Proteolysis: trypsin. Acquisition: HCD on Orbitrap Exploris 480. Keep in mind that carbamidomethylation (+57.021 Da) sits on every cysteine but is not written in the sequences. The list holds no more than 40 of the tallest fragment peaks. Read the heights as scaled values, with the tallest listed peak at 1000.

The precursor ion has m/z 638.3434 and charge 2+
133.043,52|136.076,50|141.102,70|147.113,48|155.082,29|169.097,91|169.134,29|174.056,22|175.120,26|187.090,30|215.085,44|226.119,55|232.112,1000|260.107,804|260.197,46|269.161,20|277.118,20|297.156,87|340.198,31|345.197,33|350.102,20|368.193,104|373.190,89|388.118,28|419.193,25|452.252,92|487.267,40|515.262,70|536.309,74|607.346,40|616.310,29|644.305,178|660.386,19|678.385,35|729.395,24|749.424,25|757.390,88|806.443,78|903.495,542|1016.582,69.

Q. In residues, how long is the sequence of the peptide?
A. 12 amino acid residues.

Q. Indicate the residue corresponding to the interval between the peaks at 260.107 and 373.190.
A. Taking the difference yields 113.083, in agreement with leucine or isoleucine (L/I), residue mass 113.084.

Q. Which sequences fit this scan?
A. CVIPGAAAFEIK
ID confidence: high

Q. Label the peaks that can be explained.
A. 147.113: y1; 260.197: y2; 536.309: y4; 607.346: y5; 678.385: y6; 749.424: y7; 806.443: y8; 903.495: y9; 452.252: y9^2; 1016.582: y10; 260.107: b2; 373.190: b3; 133.043: a1; 232.112: a2; 345.197: a3; 155.082: internal PG; 226.119: internal PGA; 277.118: internal FE; 297.156: internal PGAA; 368.193: internal PGAAA; 419.193: internal AAFE; 515.262: internal PGAAAF